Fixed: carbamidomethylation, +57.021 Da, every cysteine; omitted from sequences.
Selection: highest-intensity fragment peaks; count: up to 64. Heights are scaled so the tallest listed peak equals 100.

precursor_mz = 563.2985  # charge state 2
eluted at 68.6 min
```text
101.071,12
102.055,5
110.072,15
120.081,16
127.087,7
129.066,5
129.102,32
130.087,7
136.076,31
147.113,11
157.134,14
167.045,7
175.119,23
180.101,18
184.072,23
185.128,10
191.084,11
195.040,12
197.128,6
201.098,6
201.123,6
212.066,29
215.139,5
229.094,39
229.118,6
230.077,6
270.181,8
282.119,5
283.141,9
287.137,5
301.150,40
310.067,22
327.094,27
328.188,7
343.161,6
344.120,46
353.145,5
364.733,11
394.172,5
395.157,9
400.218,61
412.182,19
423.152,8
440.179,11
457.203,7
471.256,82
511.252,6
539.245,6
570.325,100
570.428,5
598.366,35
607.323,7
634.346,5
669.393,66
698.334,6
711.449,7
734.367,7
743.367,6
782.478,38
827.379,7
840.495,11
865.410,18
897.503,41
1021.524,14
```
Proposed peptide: NNDLVVAVN[-17.0265]GK
Confidence in the match: 0.75
Observed mass: 1124.582 Da
Peak identities:
```text
101.071,12 <none>
102.055,5 <none>
110.072,15 <none>
120.081,16 <none>
127.087,7 <none>
129.066,5 <none>
129.102,32 <y1-H2O>
130.087,7 <y1-NH3>
136.076,31 <none>
147.113,11 <y1>
157.134,14 <none>
167.045,7 <none>
175.119,23 <none>
180.101,18 <none>
184.072,23 <none>
185.128,10 <none>
191.084,11 <none>
195.040,12 <none>
197.128,6 <none>
201.098,6 <a2>
201.123,6 <int. DL-CO>
212.066,29 <b2-NH3>
215.139,5 <none>
229.094,39 <b2>
229.118,6 <int. DL>
230.077,6 <int. ND>
270.181,8 <int. VVA>
282.119,5 <none>
283.141,9 <y3-H2O>
287.137,5 <none>
301.150,40 <y3>
310.067,22 <none>
327.094,27 <b3-NH3>
328.188,7 <int. DLV>
343.161,6 <int. NDL>
344.120,46 <b3>
353.145,5 <none>
364.733,11 <none>
394.172,5 <none>
395.157,9 <none>
400.218,61 <y4>
412.182,19 <none>
423.152,8 <none>
440.179,11 <b4-NH3>
457.203,7 <b4>
471.256,82 <y5>
511.252,6 <none>
539.245,6 <b5-NH3>
570.325,100 <y6>
570.428,5 <none>
598.366,35 <none>
607.323,7 <none>
634.346,5 <none>
669.393,66 <y7>
698.334,6 <none>
711.449,7 <none>
734.367,7 <none>
743.367,6 <none>
782.478,38 <y8>
827.379,7 <none>
840.495,11 <none>
865.410,18 <none>
897.503,41 <y9>
1021.524,14 <none>
```

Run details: The sample is from Mus musculus. The sample: genotype: wild type; material: kidney; extract: integral membrane fraction (carbonate-extracted); time: adult. The proteins had been digested by trypsin.